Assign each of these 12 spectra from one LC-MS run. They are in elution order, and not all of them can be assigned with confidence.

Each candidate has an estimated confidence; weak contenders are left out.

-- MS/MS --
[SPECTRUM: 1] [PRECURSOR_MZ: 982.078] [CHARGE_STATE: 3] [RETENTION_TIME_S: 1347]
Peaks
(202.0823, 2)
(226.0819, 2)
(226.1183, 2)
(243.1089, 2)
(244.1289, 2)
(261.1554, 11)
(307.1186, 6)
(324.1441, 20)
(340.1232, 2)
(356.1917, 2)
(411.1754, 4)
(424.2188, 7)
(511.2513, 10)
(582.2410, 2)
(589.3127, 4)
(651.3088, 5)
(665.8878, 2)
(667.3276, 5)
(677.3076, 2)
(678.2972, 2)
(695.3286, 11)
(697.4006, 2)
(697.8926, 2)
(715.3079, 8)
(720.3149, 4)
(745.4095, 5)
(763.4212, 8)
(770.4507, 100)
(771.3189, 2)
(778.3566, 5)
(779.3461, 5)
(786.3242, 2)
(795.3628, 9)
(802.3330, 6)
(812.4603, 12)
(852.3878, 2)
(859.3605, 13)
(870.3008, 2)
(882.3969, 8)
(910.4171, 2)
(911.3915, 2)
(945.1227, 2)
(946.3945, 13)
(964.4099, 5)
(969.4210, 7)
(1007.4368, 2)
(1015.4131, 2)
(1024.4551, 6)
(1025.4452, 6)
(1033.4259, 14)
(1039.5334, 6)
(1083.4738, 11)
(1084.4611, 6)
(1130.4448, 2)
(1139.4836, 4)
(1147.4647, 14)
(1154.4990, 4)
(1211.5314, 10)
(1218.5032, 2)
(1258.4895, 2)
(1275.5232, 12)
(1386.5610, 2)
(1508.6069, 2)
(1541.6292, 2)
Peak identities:
internal SN	202.08
internal NQ	243.11
y2-17	244.13
y2	261.16
b2	324.14
b3	411.18
y3	424.22
y4	511.25
b5	582.24
y6-64	651.31
a6	667.33
b6-18	677.31
b6-17	678.30
b6	695.33
y6	715.31
b15(2+)	771.32
b7-18	778.36
b7-17	779.35
y8-64	795.36
y7	802.33
y8	859.36
y9-64	882.40
b8	910.42
y9	946.39
y10-64	969.42
b9-17	1007.44
y10-18	1015.41
b9	1024.46
y10	1033.43
y11-64	1083.47
y11-17	1130.44
b10	1139.48
y11	1147.46
y12-64	1154.50
y13-64	1211.53
y12	1218.50
y13-17	1258.49
y13	1275.52
y14-17	1386.56
b15	1541.63
Candidates:
1) WHSNGITNNN(+0.98)GSSGNQGANSSGSGM(+15.99)SYNK | highly likely
2) WHSNGITNN(+0.98)NGSSGNQGANSSGSGM(+15.99)SYNK | less likely
Intensity explained: 57%
Source protein: Ubiquitin carboxyl-terminal hydrolase 3 (UBP3, Q01477)
Precursor neutral mass: 2943.212 Da

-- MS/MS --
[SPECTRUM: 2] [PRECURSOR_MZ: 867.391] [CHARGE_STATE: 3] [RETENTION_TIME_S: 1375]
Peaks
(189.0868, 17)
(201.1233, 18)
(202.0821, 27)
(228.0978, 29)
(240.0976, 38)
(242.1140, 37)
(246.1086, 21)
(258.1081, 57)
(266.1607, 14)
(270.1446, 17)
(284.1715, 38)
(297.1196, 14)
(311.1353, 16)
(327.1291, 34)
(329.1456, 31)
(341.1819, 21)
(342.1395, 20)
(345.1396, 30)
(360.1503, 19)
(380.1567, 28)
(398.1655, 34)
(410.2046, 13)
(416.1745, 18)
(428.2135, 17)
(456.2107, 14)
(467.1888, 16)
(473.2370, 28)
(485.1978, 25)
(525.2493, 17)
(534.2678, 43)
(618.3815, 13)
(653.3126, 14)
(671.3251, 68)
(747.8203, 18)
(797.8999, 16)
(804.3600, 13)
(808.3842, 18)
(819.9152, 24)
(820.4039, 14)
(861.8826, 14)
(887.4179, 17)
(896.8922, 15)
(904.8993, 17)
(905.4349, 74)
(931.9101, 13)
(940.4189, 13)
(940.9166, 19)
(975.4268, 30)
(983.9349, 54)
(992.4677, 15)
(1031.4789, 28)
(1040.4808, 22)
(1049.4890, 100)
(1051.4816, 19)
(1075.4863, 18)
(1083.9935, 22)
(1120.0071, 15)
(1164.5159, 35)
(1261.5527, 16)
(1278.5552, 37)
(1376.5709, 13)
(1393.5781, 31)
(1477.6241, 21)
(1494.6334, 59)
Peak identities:
internal ST	189.09
internal SI	201.12
internal SN	202.08
internal SAS-18	228.10
internal GSP	242.11
internal SAS	246.11
b3-18	258.11
y2-18	266.16
y2	284.17
b4-18	345.14
internal SASN	360.15
b5-18	416.17
y9(2+)	525.25
y4	534.27
y5-18	653.31
y5	671.33
y13(2+)	747.82
y14(2+)	804.36
y6	808.38
y7-18	887.42
y16(2+)	904.90
y7	905.43
y17-17(2+)	931.91
y17(2+)	940.42
y17(2+) M+1	940.92
y18(2+)	983.93
y8	992.47
y9-18	1031.48
y19(2+)	1040.48
y9	1049.49
y20-17(2+)	1075.49
y20(2+)	1083.99
y10	1164.52
y11	1278.56
y12-17	1376.57
y12	1393.58
y13	1494.63
Candidates:
1) SSTSASISASNITDNN(+0.98)GSPHHSYHK | almost certain
Intensity explained: 66%
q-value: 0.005
Source protein: Cell division control protein 24 (CDC24, P11433)
Precursor neutral mass: 2599.151 Da

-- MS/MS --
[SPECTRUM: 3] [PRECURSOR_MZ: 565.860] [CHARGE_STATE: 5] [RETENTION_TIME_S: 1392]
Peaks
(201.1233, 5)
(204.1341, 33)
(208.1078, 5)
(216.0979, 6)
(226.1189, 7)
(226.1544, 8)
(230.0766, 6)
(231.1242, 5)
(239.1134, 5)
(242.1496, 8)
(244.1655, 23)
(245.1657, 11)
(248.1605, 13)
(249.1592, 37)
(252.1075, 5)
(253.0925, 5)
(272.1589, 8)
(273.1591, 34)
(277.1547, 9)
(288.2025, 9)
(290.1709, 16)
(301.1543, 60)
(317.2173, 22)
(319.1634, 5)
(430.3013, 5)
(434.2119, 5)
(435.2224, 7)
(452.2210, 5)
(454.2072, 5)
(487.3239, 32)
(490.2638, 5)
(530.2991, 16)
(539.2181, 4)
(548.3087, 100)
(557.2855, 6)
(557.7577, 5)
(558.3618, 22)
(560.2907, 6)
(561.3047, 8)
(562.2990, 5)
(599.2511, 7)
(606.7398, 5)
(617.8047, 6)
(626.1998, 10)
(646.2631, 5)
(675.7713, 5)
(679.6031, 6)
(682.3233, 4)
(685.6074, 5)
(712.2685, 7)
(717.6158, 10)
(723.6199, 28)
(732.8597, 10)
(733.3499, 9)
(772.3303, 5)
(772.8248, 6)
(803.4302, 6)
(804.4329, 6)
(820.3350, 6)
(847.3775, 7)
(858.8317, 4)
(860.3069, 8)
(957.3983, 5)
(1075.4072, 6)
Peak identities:
y2	204.13
b2	216.10
internal AGL	242.15
y5(2+)	244.17
y3	317.22
y4	430.30
b4	454.21
y5	487.32
b9-17(2+)	539.22
y6	558.36
b15(3+)	599.25
b11-18(2+)	646.26
b18(3+)	723.62
b13(2+)	772.33
b13(2+) M+1	772.82
b7	820.34
b8	957.40
Candidates:
1) NTTHHNN(+0.98)HHSQPHHDEEDVAGLIGK | about even
2) NTTHHN(+0.98)NHHSQPHHDEEDVAGLIGK | less likely
3) N(+0.98)TTHHNNHHSQPHHDEEDVAGLIGK | less likely
Source protein: ARS-binding factor 1 (ABF1, P14164)
Precursor neutral mass: 2824.264 Da

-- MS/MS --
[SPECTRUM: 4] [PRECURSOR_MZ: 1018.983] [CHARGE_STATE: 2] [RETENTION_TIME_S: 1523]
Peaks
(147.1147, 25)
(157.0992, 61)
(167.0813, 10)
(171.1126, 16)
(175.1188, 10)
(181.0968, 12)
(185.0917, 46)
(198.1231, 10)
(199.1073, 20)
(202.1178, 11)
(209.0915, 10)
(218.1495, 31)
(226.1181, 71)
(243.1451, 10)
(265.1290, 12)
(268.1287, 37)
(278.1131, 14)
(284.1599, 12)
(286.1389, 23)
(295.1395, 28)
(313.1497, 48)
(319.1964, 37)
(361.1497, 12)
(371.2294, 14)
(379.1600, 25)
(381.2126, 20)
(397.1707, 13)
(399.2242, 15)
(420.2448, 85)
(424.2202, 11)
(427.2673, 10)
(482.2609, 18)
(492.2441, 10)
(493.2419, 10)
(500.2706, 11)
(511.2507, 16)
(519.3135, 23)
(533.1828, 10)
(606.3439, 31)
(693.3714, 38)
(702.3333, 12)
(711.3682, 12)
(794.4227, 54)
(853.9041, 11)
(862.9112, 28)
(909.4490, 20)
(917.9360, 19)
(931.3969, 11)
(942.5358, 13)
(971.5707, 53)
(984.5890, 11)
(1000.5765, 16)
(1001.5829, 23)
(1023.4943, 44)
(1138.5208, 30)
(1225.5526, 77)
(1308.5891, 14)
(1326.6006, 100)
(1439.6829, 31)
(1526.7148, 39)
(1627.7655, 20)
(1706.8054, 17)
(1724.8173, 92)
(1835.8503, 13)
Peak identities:
y1	147.11
a2	157.10
b2-18	167.08
internal PT-28	171.11
internal PT-18	181.10
b2	185.09
internal PQ-28	198.12
internal PT	199.11
y2	218.15
internal PQ	226.12
internal PTS-18	268.13
internal PTS	286.14
b3-18	295.14
b3	313.15
y3	319.20
internal PTSL	399.22
y4	420.24
internal PQPT	424.22
b5-18	493.24
internal PTSLT	500.27
b5	511.25
y5	519.31
y6	606.34
y7	693.37
b7	711.37
y8	794.42
y17-18(2+)	853.90
y17(2+)	862.91
y9	909.45
y18-18(2+)	917.94
y10	1023.49
y11	1138.52
y12	1225.55
y13-18	1308.59
y13	1326.60
y14	1439.68
y15	1526.71
y16	1627.77
y17-18	1706.81
y17	1724.82
y18-17	1835.85
Candidates:
1) SPQPTSLTSDNDTSSVTTAK | almost certain
Intensity explained: 79%
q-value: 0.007
Source protein: Histone-lysine N-methyltransferase, H3 lysine-79 specific (DOT1, Q04089)
Precursor neutral mass: 2035.951 Da
Specificity: one end was not made by the enzyme

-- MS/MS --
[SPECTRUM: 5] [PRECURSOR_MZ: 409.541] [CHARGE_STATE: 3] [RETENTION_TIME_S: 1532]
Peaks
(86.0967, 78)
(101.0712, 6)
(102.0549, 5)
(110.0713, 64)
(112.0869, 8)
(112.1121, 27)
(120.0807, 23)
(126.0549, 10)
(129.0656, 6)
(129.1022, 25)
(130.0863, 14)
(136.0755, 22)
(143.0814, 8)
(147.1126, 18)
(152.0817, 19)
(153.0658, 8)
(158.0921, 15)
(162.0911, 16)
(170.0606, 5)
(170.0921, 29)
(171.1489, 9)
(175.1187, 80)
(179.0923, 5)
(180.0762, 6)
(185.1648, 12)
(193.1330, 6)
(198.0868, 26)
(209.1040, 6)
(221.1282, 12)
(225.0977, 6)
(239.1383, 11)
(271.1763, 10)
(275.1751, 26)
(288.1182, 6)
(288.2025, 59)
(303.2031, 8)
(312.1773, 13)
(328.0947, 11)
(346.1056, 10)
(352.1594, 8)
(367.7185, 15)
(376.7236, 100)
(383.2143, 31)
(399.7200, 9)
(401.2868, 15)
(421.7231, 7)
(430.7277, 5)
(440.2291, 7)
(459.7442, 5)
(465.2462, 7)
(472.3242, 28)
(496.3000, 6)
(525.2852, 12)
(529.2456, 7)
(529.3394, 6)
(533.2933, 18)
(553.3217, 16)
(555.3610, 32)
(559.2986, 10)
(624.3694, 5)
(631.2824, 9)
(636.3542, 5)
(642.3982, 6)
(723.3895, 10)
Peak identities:
L/I immonium	86.10
H immonium	110.07
R-17 immonium	112.09
Y immonium	136.08
y1-17	158.09
a1	162.09
y1	175.12
a2	275.18
y2	312.18
y3	383.21
b3	440.23
y4	496.30
y5	553.32
y6-64	636.35
y7-64	723.39
Candidates:
1) (+26.02)-YLHSM(+15.99)GLAHR | highly likely
Intensity explained: 36%
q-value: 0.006
Precursor neutral mass: 1225.601 Da

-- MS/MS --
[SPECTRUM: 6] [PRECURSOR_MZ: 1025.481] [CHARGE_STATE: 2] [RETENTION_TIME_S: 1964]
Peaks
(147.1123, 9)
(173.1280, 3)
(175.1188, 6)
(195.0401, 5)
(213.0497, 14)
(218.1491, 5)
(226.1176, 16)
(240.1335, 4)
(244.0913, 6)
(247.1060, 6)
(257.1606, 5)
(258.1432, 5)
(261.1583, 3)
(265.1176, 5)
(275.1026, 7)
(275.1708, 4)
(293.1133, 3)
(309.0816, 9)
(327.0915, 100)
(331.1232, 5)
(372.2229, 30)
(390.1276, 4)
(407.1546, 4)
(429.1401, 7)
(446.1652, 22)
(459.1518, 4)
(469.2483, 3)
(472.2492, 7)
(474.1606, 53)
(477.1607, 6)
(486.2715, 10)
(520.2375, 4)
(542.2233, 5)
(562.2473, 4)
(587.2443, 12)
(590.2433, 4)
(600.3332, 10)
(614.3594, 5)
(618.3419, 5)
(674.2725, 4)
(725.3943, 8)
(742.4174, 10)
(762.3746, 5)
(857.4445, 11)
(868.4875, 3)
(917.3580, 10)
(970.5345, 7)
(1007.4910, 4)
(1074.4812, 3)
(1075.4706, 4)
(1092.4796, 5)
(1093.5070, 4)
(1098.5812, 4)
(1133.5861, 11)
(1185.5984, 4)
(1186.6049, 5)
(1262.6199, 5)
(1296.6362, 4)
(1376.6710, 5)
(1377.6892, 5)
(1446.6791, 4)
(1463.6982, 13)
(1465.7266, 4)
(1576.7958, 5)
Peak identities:
y1	147.11
b2-18	195.04
b2	213.05
internal PQ	226.12
internal NE	244.09
y2-18	257.16
y2-17	258.14
internal FL	261.16
internal EY-28	265.12
internal EY-18	275.10
y2	275.17
internal EY	293.11
b3-18	309.08
b3	327.09
internal SNE	331.12
y3	372.22
internal NEY	407.15
a4	446.17
b4	474.16
y4	486.27
internal NEYL	520.24
b5	587.24
y5	614.36
b6	674.27
y6-17	725.39
y6	742.42
y7	857.44
b8	917.36
y8	970.53
y9	1133.59
y10	1262.62
y11	1376.67
y12-17	1446.68
y12	1463.70
y13	1576.80
Candidates:
1) DN(-17.03)NFLSNEYLDQKNPQK | more likely than not
2) DNN(-17.03)FLSNEYLDQKNPQK | less likely
Precursor neutral mass: 2048.947 Da

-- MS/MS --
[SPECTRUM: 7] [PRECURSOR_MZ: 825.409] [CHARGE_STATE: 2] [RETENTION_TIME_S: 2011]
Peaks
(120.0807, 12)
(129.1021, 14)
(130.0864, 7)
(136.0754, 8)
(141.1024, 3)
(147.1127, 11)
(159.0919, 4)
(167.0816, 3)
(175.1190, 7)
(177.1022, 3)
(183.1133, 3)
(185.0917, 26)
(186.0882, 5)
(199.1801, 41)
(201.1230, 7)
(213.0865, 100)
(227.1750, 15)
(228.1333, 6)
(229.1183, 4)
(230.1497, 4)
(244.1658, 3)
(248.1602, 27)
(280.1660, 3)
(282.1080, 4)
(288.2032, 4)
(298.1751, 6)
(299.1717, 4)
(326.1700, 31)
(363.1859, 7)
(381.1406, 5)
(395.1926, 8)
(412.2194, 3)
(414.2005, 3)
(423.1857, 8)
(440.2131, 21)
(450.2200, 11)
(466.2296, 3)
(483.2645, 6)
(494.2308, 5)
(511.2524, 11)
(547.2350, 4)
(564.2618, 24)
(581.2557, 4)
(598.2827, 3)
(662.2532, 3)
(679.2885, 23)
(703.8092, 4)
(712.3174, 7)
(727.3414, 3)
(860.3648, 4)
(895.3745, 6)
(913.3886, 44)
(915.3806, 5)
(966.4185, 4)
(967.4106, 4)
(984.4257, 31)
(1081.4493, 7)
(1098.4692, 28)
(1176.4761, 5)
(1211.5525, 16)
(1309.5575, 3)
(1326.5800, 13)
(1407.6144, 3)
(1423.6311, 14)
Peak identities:
F immonium	120.08
y1-18	129.10
y1-17	130.09
y1	147.11
internal PD-28	185.09
internal NA	186.09
a2	199.18
internal DL-28	201.12
internal PD	213.09
b2	227.18
internal LN	228.13
internal DL	229.12
y2-18	230.15
y2	248.16
internal LNA	299.17
internal LPD	326.17
y3	363.19
internal DLNA	414.20
internal PDLN	440.21
y4	450.22
internal PDLNA	511.25
y5-17	547.24
y5	564.26
internal PDLNAS	598.28
y6	679.29
y13-17(2+)	703.81
y13(2+)	712.32
y8-18	895.37
y8	913.39
y9-18	966.42
y9	984.43
y10-17	1081.45
y10	1098.47
y11	1211.55
y12-17	1309.56
y12	1326.58
y13	1423.63
Candidates:
1) ILPDLNASFDNSDTK | highly likely
Intensity explained: 83%
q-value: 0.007
Source protein: Histone-lysine N-methyltransferase, H3 lysine-79 specific (DOT1, Q04089)
Precursor neutral mass: 1648.803 Da
Specificity: one end was not made by the enzyme

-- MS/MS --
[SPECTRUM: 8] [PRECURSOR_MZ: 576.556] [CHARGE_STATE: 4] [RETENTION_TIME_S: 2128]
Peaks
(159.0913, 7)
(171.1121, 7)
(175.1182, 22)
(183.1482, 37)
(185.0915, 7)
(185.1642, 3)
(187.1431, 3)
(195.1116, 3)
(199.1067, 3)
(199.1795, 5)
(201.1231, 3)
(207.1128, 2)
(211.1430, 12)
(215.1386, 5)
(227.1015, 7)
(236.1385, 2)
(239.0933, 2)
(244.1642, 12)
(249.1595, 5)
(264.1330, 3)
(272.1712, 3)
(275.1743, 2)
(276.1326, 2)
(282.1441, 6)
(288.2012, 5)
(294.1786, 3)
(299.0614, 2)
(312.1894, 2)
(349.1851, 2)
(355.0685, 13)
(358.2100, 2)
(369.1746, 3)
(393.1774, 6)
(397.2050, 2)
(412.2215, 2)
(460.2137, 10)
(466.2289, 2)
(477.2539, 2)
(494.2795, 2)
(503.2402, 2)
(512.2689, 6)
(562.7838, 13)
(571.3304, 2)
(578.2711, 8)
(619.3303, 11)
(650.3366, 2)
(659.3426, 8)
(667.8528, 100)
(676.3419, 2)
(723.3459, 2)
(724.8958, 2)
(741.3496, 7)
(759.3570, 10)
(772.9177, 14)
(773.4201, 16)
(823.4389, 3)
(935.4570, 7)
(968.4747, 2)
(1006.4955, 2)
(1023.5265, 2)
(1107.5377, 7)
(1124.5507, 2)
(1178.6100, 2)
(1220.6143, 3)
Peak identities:
y1	175.12
internal PL-28	183.15
internal PS	185.09
internal LT-28	187.14
b3(2+)	199.11
internal SL	201.12
internal PL	211.14
internal LT	215.14
internal FQ	276.13
b2-18	282.14
internal PLT-18	294.18
internal PLT	312.19
b3	397.21
y6(2+)	412.22
internal PSFQ	460.21
b4-18	466.23
y3-17	477.25
y3	494.28
y8(2+)	512.27
y9(2+)	562.78
y10(2+)	619.33
y11-17(2+)	659.34
y11(2+)	667.85
b6-18	741.35
b6	759.36
y13(2+)	772.92
y13(2+) M+1	773.42
y6	823.44
y7-17	935.46
y8-17	1006.50
y8	1023.53
y9-17	1107.54
y9	1124.55
y10-17	1220.61
Candidates:
1) (+42.01)-EKPSFQPLPLTAESLEYRR | highly likely
Intensity explained: 74%
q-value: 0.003
Source protein: Protein SSD1 (SSD1, P24276)
Precursor neutral mass: 2302.195 Da

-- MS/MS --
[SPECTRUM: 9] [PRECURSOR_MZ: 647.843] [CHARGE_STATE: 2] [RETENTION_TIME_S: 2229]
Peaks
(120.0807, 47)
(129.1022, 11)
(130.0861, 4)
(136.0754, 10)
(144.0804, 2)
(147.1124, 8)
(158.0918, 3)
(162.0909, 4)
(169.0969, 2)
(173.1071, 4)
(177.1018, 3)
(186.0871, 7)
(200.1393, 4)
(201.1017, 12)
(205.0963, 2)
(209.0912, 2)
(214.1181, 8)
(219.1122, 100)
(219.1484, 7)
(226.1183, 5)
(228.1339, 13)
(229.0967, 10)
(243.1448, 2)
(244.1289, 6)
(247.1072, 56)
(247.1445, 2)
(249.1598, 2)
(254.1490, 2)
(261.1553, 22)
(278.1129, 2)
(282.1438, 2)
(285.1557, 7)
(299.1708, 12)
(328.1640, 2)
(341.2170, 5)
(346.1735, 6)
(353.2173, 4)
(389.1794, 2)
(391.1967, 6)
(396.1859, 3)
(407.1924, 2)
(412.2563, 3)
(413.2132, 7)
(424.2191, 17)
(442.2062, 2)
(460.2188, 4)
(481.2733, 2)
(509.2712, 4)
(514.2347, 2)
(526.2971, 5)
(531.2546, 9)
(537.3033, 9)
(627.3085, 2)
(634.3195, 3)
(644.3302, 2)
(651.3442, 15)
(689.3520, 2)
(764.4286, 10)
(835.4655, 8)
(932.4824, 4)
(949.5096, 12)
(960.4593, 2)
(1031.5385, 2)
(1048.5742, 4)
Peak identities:
F immonium	120.08
y1-18	129.10
y1-17	130.09
Y immonium	136.08
y1	147.11
internal NA-28	158.09
internal NA	186.09
internal IN-28	200.14
internal VN	214.12
a2	219.11
internal FV-28	219.15
internal IN	228.13
b2-18	229.10
y2-18	243.14
y2-17	244.13
b2	247.11
internal FV	247.14
y2	261.16
internal YN	278.11
internal VNA	285.16
internal NAI	299.17
b3-18	328.16
internal INL	341.22
b3	346.17
internal NLY	391.20
y3-17	407.19
internal AINL	412.26
internal NAIN	413.21
y3	424.22
b4-18	442.21
b4	460.22
b5	531.25
y4	537.30
b6-17	627.31
y5-17	634.32
y5	651.34
y6	764.43
y7	835.47
y8-17	932.48
y8	949.51
y9	1048.57
Candidates:
1) (+42.01)-GFVNAINLYNK | more likely than not
Precursor neutral mass: 1293.671 Da

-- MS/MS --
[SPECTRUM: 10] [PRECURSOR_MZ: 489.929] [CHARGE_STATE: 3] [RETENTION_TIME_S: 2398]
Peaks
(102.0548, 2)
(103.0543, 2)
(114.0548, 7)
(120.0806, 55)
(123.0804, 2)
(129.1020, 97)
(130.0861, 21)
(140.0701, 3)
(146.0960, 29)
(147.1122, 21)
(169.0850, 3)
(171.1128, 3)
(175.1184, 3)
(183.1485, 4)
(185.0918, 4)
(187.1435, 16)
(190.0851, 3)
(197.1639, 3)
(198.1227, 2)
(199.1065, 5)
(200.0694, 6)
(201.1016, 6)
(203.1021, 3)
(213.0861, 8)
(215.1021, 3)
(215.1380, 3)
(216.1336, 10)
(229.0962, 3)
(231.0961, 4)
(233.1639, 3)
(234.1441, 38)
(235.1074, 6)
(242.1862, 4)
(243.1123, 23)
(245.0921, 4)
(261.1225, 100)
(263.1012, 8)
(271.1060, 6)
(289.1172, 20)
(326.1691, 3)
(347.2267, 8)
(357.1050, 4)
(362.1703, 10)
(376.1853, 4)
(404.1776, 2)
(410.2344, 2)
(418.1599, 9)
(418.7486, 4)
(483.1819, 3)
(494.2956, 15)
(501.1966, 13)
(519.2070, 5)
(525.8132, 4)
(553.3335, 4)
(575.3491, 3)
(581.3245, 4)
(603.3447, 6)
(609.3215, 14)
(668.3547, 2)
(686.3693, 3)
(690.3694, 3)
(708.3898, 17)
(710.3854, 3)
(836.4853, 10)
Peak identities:
E immonium	102.05
a1	114.05
F immonium	120.08
y1-18	129.10
y1-17	130.09
y1	147.11
internal TL-28	187.14
internal ET-28	203.10
internal ET-18	213.09
internal VD	215.10
internal TL	215.14
y2-18	216.13
internal ET	231.10
y2	234.14
internal DF-28	235.11
internal LK	242.19
a2	261.12
internal DF	263.10
b2-18	271.11
b2	289.12
y3	347.23
internal VDF	362.17
internal DFL	376.19
y7-17(2+)	410.23
b3	418.16
y7(2+)	418.75
y4	494.30
b4-18	501.20
b4	519.21
y9(2+)	525.81
y10-18(2+)	581.32
y5	609.32
y6	708.39
y7	836.49
Candidates:
1) (+26.02)-DFETLKVDFLSK | highly likely
Intensity explained: 79%
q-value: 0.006
Source protein: Glutathione S-transferase class-mu 26 kDa isozyme (P08515)
Precursor neutral mass: 1466.765 Da

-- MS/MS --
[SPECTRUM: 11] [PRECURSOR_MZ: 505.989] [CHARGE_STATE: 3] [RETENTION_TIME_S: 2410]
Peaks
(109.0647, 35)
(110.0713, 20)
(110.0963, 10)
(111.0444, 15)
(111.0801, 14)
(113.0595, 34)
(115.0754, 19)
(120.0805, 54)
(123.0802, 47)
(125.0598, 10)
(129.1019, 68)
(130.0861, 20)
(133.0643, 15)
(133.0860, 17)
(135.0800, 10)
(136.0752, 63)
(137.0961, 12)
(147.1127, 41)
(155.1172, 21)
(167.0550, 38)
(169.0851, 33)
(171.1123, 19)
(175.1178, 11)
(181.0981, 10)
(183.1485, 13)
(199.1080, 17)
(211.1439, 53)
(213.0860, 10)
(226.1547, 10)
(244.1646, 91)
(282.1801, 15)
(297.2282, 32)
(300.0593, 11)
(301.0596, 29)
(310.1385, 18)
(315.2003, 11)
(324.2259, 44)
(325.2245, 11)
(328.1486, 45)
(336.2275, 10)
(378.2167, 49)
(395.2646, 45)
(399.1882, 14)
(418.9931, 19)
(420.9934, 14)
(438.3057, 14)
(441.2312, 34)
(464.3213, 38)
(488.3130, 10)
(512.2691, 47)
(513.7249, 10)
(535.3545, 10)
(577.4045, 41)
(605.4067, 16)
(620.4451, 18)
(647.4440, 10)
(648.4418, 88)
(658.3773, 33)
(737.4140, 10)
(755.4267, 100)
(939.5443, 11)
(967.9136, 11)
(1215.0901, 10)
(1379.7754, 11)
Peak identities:
y1-18	129.10
y1-17	130.09
y1	147.11
b1	155.12
y2-18	226.15
y2	244.16
internal AIP	282.18
internal PTE-18	310.14
y3	315.20
internal PLI	324.23
internal PTE	328.15
y7(2+)	378.22
internal PLIA	395.26
internal IPTE	441.23
b4	464.32
internal PTELA	512.27
b5	577.40
a6	620.45
b6	648.44
y6	658.38
y7-18	737.41
y7	755.43
y9	939.54
Candidates:
1) (+26.02)-KVPLIAIPTELAPK | highly likely
Intensity explained: 52%
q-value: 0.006
Source protein: Protein SSD1 (SSD1, P24276)
Precursor neutral mass: 1514.945 Da

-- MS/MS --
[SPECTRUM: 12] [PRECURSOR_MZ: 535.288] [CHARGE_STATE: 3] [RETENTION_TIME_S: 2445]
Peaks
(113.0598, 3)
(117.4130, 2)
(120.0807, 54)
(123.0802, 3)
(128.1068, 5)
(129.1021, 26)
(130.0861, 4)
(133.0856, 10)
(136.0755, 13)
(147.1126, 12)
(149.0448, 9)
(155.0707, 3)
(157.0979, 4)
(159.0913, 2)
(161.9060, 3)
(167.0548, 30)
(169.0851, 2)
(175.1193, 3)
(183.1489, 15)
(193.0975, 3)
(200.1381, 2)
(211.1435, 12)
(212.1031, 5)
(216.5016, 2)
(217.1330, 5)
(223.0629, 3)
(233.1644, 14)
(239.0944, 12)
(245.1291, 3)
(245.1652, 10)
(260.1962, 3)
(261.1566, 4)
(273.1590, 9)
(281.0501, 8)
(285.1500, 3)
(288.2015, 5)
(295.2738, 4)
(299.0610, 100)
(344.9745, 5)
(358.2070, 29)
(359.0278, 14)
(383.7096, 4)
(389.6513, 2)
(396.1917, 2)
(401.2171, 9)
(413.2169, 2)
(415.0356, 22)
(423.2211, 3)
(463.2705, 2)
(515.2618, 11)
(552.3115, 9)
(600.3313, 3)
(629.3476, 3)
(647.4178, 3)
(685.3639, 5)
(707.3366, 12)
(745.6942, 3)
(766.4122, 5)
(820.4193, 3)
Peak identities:
F immonium	120.08
y1-18	129.10
y1-17	130.09
Y immonium	136.08
y1	147.11
a2	245.17
y2	261.16
b2	273.16
y3	358.21
b3	401.22
internal QNLG	413.22
b4	515.26
b6	685.36
y6	707.34
b7-18	766.41
y7	820.42
Candidates:
1) (+26.02)-VFQNLGVIGYEPNK | highly likely
Intensity explained: 37%
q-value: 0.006
Source protein: Phospholipid:diacylglycerol acyltransferase (LRO1, P40345)
Precursor neutral mass: 1602.842 Da

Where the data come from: Sampled organism(s): Saccharomyces cerevisiae. The study maps sites on the H3K79 methyltransferase Dot1p that are phosphorylated by the MAP kinase Hog1p, using in vitro kinase assays with dead-kinase controls (Hog1p-K52R, Hog1p-D144A) to rule out co-purified kinases. This entry holds one run: Dot1p purified from a yeast hog1 slt2 double-knockout strain. Peptides analysed by nano-LC-MS/MS with HCD on an Orbitrap (Q Exactive). The sample: material: purified Dot1p protein (gel band). The peptides result from digestion with trypsin. Recorded on Q Exactive HF.